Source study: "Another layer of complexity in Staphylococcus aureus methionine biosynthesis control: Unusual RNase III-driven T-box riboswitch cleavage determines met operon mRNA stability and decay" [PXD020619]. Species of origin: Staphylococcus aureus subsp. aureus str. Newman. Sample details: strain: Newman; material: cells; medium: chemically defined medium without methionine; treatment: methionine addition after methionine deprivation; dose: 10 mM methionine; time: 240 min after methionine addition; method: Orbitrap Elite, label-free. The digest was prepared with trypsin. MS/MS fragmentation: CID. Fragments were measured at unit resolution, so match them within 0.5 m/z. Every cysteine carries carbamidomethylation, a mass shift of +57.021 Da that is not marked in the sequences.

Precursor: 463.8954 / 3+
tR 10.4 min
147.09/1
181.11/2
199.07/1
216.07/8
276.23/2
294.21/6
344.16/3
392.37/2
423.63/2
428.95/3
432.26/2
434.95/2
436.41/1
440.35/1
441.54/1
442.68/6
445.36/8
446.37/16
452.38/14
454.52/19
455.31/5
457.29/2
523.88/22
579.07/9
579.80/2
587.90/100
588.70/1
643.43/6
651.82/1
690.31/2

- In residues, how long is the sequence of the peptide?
  Residue count: 11.

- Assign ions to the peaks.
  y5 690.31 | y6^2 423.63 | y8^2 523.88 | y9^2 587.90 | b2 216.07 | b3 344.16 | y9-H2O^2 579.07

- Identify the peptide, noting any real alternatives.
  - SQQLSREEQER	confident

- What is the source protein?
  Oligopeptidase F (NWMN_0870, A0A0H3KBV6), residues 2 to 12.

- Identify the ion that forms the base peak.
  The m/z 587.90 peak is y9^2, meaning the last 9 residues (QLSREEQER), charge 2+.

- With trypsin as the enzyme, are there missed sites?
  Missed sites: 1, after R6.